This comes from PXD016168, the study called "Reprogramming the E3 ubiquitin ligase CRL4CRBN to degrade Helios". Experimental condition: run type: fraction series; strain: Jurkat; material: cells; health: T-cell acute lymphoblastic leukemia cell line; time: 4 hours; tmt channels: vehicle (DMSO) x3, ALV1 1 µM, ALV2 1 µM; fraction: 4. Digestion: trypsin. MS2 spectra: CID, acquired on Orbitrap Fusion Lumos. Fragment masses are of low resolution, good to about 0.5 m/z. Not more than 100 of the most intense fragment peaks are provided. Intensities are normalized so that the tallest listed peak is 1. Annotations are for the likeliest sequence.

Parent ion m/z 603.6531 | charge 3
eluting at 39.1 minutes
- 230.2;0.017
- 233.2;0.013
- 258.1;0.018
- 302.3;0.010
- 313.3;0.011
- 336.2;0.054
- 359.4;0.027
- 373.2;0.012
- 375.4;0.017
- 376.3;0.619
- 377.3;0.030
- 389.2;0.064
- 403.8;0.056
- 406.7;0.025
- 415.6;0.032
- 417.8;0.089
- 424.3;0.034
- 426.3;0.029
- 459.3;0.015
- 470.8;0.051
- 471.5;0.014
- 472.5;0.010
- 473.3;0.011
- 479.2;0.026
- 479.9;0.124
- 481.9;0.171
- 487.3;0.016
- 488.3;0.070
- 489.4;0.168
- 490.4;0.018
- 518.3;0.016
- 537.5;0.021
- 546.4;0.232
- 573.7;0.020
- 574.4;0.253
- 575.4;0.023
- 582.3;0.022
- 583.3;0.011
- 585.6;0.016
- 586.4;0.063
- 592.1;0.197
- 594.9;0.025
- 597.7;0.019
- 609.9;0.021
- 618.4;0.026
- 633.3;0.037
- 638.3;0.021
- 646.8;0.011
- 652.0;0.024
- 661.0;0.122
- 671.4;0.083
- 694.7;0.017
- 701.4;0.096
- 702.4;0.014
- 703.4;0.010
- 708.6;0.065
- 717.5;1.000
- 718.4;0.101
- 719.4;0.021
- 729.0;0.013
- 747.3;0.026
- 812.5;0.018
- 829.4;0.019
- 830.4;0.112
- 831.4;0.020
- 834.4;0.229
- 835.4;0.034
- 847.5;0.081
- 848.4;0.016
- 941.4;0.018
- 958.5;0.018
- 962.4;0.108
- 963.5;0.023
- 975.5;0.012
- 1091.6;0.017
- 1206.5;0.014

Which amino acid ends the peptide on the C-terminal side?
It is lysine (K).

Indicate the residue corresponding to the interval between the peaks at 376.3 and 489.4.
The peaks are 113.1 apart, matching leucine or isoleucine (L/I) with residue mass 113.1.

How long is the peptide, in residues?
Its length is 11 residues.

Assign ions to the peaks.
376.3: y1; 489.4: y2; 718.4: y4; 847.5: y5; 424.3: y5^2+; 975.5: y6; 488.3: y6^2+; 618.4: y8^2+; 574.4: b3; 671.4: b4; 834.4: b5; 417.8: b5^2+; 962.4: b6; 481.9: b6^2+; 1091.6: b7; 1206.5: b8; 661.0: b9^2+; 717.5: b10^2+; 359.4: y1-NH3; 586.4: y3-NH3; 701.4: y4-NH3; 830.4: y5-NH3; 594.9: b8-H2O^2+; 652.0: b9-H2O^2+; 546.4: b7^2+ or a3; 377.3: y1 isotope; 490.4: y2 isotope; 575.4: b3 isotope; 702.4: y4-NH3 isotope; 719.4: y4 isotope; 831.4: y5-NH3 isotope; 835.4: b5 isotope; 848.4: y5 isotope; 963.5: b6 isotope

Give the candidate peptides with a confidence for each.
1. (+229.16)-QTDPYQEDNLK(+229.16) (prob. 99%)

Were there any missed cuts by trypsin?
None were missed.

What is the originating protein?
5-azacytidine-induced protein 2 (AZI2, Q9H6S1), residues 195 to 205.